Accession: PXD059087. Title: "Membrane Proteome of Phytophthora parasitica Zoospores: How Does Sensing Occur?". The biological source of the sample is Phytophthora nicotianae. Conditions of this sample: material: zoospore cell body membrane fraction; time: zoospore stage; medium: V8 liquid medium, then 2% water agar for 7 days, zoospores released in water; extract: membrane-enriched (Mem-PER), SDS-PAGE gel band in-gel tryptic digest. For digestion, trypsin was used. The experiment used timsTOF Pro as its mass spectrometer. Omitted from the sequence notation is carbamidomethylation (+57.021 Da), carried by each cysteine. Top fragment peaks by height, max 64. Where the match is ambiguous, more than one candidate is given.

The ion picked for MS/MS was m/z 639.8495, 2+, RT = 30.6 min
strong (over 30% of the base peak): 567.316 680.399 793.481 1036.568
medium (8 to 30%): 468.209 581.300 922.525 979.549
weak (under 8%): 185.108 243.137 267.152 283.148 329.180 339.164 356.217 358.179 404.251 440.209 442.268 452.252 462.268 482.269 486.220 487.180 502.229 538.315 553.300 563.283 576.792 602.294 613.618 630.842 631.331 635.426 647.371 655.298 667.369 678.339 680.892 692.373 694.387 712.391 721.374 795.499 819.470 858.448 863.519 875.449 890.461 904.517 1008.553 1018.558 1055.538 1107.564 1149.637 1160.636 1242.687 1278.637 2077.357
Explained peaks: 404.251 (y4), 567.316 (y5), 680.399 (y6), 793.481 (y7), 922.525 (y8), 979.549 (y9), 1036.568 (y10), 1149.637 (y11), 243.137 (b2), 486.220 (b5), 712.391 (b7), 875.449 (b8), 904.517 (y8-18), 1018.558 (y10-18), 339.164 (b4-18), 468.209 (b5-18), 581.300 (b6-18), 694.387 (b7-18), 630.842 (precursor-18^2), 631.331 (precursor-17^2), 356.217 (EIL internal)
Leading candidate: EIGGEILYSGLK
Estimated probability: 99%
PTMs: none
Molecular formula: C58H95N13O19
Calculated monoisotopic mass: 1277.6867 Da
Error: -1.8 ppm
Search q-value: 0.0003
Observed mass: 1277.684 Da
Order not shown by the fragments: S9-K12